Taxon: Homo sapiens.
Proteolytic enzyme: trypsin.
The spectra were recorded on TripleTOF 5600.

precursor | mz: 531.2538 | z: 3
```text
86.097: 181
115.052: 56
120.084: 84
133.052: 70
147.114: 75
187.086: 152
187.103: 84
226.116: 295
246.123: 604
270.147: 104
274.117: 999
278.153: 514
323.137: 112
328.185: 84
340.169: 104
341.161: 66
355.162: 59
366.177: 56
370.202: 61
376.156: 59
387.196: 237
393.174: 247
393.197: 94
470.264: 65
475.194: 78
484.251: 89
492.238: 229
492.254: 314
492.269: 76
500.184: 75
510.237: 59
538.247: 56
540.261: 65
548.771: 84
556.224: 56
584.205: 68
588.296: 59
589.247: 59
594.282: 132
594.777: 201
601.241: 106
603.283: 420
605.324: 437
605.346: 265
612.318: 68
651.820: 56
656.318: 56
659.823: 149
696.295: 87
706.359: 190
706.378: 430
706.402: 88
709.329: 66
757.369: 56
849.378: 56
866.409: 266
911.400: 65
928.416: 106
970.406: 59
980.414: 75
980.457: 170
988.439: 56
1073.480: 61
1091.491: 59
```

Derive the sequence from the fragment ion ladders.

The precursor ion at m/z 531.2538 carries charge 3+, so its neutral mass is 1590.740 Da.

y series, reading in from the C-terminus, initial value water plus a proton (19.018):
y1 147.114: +128.096 = K
y2 278.153: +131.039 = M
y3 393.174: +115.021 = D
y4 492.254: +99.080 = V
y5 605.324: +113.070 = L/I
y6 706.378: +101.054 = T
y7 866.409: +160.031 = C(+57.02)
y8 980.457: +114.048 = N
Gap between the last y ion and the whole peptide (MH+): 611.29 = a gap, not read here

b fragments, read from the N-terminus, starting with one proton (1.007):
b2 274.117: +273.110 = a gap that may be C(+57.02) + L/I, or S + W (this step gives no order)
b3 387.196: +113.079 = L/I
b4 484.251: +97.055 = P
b5 612.318: +128.067 = Q

Result: {273.110}LPQNC(+57.02)TLVDMK, incomplete where a mass is shown. L stands for leucine or isoleucine, which have the same mass.

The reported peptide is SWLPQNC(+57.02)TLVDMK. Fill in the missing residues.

The gap of 273.110 is SW, calculated 273.111.
Peptide mass: 1590.753 Da (calculated).

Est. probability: 99%
Annotation: b2 274.12, a2 246.12, y2 278.15, y5 605.32, y6 706.38, y10(2+) 603.28, y4 492.25, PQ internal 226.12, y7 866.41, y3 393.17, b3 387.20, y10-NH3(2+) 594.78, L/I immonium 86.10, y8 980.46, y11(2+) 659.82, y10-H2O(2+) 594.28, PQNC(+57.02)T internal 601.24, b4 484.25, LVD internal 328.19, y1 147.11, b5 612.32, b6-NH3 709.33, b8-NH3 970.41, y3-NH3 376.16, y9-NH3 1091.49, y5-NH3 588.30, y7-NH3 849.38